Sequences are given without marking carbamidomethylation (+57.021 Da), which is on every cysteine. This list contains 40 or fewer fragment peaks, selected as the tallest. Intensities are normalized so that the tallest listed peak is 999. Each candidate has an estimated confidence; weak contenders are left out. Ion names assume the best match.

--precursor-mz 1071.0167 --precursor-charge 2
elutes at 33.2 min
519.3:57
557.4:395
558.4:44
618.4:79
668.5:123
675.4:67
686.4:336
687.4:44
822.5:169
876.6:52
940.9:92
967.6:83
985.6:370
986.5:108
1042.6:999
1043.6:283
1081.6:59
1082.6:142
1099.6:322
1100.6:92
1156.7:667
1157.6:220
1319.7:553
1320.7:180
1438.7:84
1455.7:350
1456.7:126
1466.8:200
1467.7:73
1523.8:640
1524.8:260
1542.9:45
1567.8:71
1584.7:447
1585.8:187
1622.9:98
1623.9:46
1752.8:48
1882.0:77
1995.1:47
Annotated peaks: y5 (557.4); y6 (686.4); y9 (1042.6); y10 (1156.7); y11 (1319.7); y12 (1466.8); y13 (1523.8); y14 (1622.9); y15^2 (876.6); y16^2 (940.9); b4 (519.3); b5 (618.4); b6 (675.4); b7 (822.5); b8 (985.6); b9 (1099.6); b12 (1455.7); b13 (1584.7); b15 (1752.8); b16 (1882.0); b17 (1995.1); y6-H2O (668.5); b8-H2O (967.6); b9-H2O (1081.6); b9-NH3 (1082.6); b12-NH3 (1438.7); b13-NH3 (1567.8); y5 13C (558.4); y6 13C (687.4); b8 13C (986.5); y9 13C (1043.6); b9 13C (1100.6); y10 13C (1157.6); y11 13C (1320.7); b12 13C (1456.7); y12 13C (1467.7); y13 13C (1524.8); b13 13C (1585.8); y14 13C (1623.9)
Assignment: FIEEVGFYNPCVEPAELK
Chance of being right: 99%
Molecular formula: C99H145N21O30S | Error: +0.1 ppm | Share of listed intensity explained: 99% | Bond coverage: 13 of 17 | Precursor neutral mass: 2140.019 Da | Stretches of unproven order: F1-I2, P10-V12, P14-A15

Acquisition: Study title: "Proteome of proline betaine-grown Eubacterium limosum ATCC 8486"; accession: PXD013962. The sample analysed here came from Eubacterium limosum. Sample details: strain: ATCC 8486; material: cells; medium: defined medium with 50 mM proline betaine; treatment: growth substrate proline betaine. Cleaved with trypsin. MS/MS acquired on Orbitrap Fusion. Fragments were measured at unit resolution, so match them within 0.5 m/z.